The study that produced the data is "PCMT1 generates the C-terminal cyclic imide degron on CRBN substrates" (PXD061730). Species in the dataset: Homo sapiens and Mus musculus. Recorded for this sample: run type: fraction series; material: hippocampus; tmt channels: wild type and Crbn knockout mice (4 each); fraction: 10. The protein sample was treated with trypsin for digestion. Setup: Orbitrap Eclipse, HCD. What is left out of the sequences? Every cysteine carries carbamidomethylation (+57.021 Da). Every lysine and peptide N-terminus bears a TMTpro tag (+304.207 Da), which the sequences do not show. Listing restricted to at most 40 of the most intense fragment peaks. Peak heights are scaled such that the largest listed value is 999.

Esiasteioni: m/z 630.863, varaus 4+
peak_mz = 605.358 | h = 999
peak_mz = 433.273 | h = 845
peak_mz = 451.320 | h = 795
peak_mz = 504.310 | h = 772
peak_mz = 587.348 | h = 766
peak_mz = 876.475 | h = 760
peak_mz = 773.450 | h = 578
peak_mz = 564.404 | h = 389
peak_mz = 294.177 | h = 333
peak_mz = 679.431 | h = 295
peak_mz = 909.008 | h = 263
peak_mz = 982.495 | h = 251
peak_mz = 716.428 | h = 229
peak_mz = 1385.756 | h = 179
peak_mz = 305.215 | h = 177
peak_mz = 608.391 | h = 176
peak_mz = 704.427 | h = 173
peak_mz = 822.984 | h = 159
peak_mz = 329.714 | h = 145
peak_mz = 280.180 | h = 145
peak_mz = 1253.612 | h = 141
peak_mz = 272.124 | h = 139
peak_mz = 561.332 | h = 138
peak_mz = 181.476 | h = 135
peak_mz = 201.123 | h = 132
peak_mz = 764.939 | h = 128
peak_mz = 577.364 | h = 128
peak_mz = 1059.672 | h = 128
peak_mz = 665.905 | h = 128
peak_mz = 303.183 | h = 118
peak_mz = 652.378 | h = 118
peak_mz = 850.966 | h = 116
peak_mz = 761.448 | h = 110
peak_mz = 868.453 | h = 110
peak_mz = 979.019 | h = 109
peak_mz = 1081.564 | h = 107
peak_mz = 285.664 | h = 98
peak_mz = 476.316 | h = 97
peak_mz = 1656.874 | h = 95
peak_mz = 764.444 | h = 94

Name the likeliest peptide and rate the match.
QATVGDVNTDRPGLLDLK
Confidence: 0.99
Other possibilities: none found

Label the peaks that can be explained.
201.123 -> int(TV), 272.124 -> int(VGD), 305.215 -> whole tag, 433.273 -> b(1), 451.320 -> y(1), 476.316 -> a(2), 504.310 -> b(2), 564.404 -> y(2), 577.364 -> a(3), 587.348 -> b(3)-H2O, 605.358 -> b(3), 608.391 -> y(8) 2+, 665.905 -> y(9) 2+, 679.431 -> y(3), 704.427 -> b(4), 716.428 -> y(10) 2+, 761.448 -> b(5), 764.444 -> y(11)-H2O 2+, 764.939 -> y(11)-NH3 2+, 773.450 -> y(11) 2+, 822.984 -> y(12) 2+, 876.475 -> b(6), 909.008 -> y(14) 2+, 979.019 -> b(16) 2+, 1059.672 -> y(7)

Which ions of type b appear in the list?
b1, b2, b3, b4, b5, b6 and b16.